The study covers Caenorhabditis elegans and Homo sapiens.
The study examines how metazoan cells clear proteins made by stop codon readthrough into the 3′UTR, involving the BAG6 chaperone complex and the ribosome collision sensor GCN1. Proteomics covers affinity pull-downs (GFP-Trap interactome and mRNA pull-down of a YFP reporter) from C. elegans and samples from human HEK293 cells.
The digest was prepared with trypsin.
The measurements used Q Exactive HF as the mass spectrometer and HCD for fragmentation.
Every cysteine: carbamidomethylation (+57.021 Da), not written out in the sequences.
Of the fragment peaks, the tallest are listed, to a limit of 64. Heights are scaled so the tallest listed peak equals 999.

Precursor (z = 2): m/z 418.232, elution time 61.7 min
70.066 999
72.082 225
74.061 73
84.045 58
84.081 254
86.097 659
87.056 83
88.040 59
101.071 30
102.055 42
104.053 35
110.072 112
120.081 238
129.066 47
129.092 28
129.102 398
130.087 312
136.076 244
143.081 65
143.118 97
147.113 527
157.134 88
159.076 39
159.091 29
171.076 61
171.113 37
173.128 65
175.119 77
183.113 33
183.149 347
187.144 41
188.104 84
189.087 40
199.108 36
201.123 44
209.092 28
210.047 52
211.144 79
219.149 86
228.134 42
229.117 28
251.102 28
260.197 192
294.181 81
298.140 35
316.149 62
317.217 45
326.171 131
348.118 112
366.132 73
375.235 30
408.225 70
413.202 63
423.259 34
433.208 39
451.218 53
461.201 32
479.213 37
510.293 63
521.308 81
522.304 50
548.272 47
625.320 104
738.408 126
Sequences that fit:
- PLDSYIK - 0.99
Modified residues: none | Elemental formula: C39H62N8O12 | Calculated mass: 834.4487 Da | Explained intensity: 67% | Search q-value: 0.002 | Source protein: Polypeptide N-acetylgalactosaminyltransferase 3 (gly-3, P34678) | Taxon: Caenorhabditis elegans | Observed mass: 834.449 Da | Residues the ladder does not order: none
Marked peaks:
70.066: Imm-P
84.081: Imm-K-NH3
86.097: Imm-L/I
88.040: Imm-D
129.102: y1-H2O+
130.087: y1-NH3+
136.076: Imm-Y
147.113: y1+
183.149: a2+
201.123: int(LD-CO)
211.144: b2+
229.117: int(LD)
251.102: int(SY)
260.197: y2+
298.140: int(LDS-H2O)
316.149: int(LDS)
326.171: b3+
348.118: int(DSY-H2O)
366.132: int(DSY)
413.202: b4+
423.259: y3+
479.213: int(LDSY)
510.293: y4+
625.320: y5+
738.408: y6+